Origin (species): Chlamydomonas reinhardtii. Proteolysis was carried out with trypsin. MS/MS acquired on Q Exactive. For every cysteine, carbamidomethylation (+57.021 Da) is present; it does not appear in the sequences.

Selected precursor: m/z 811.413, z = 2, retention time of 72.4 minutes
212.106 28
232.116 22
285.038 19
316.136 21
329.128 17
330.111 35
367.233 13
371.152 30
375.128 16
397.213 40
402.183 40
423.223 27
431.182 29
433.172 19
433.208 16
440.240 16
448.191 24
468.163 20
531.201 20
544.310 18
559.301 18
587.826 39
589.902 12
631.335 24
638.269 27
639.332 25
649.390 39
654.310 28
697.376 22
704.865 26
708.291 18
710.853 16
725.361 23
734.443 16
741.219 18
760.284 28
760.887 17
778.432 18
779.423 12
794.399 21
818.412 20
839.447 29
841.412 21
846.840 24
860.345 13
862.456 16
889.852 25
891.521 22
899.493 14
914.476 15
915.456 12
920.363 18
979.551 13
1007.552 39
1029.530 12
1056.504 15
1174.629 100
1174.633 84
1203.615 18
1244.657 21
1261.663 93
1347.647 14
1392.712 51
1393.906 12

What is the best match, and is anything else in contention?
TQMSPADLELLFEK, 0.99

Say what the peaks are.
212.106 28 b(2)-H2O
232.116 22 ?
285.038 19 ?
316.136 21 ?
329.128 17 ?
330.111 35 ?
367.233 13 ?
371.152 30 ?
375.128 16 ?
397.213 40 ?
402.183 40 ?
423.223 27 y(3)
431.182 29 ?
433.172 19 ?
433.208 16 ?
440.240 16 ?
448.191 24 b(4)
468.163 20 ?
531.201 20 ?
544.310 18 ?
559.301 18 ?
587.826 39 y(10)^2
589.902 12 ?
631.335 24 y(11)^2
638.269 27 ?
639.332 25 PADLEL internal
649.390 39 y(5)
654.310 28 ?
697.376 22 ?
704.865 26 ?
708.291 18 ?
710.853 16 ?
725.361 23 ?
734.443 16 ?
741.219 18 ?
760.284 28 ?
760.887 17 y(13)^2
778.432 18 y(6)
779.423 12 ?
794.399 21 ?
818.412 20 ?
839.447 29 ?
841.412 21 ?
846.840 24 ?
860.345 13 ?
862.456 16 ?
889.852 25 ?
891.521 22 y(7)
899.493 14 ?
914.476 15 ?
915.456 12 ?
920.363 18 ?
979.551 13 ?
1007.552 39 ?
1029.530 12 ?
1056.504 15 ?
1174.629 100 ?
1174.633 84 y(10)
1203.615 18 ?
1244.657 21 ?
1261.663 93 y(11)
1347.647 14 ?
1392.712 51 y(12)
1393.906 12 ?

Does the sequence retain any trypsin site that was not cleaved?
No site was missed.

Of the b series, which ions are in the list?
b4.

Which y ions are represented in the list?
y3, y5, y6, y7, y10, y11, y12 and y13.

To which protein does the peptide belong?
Mitochondrial proton/calcium exchanger protein (CHLRE_15g639150v5, A0A2K3CWS2), residues 840 to 853.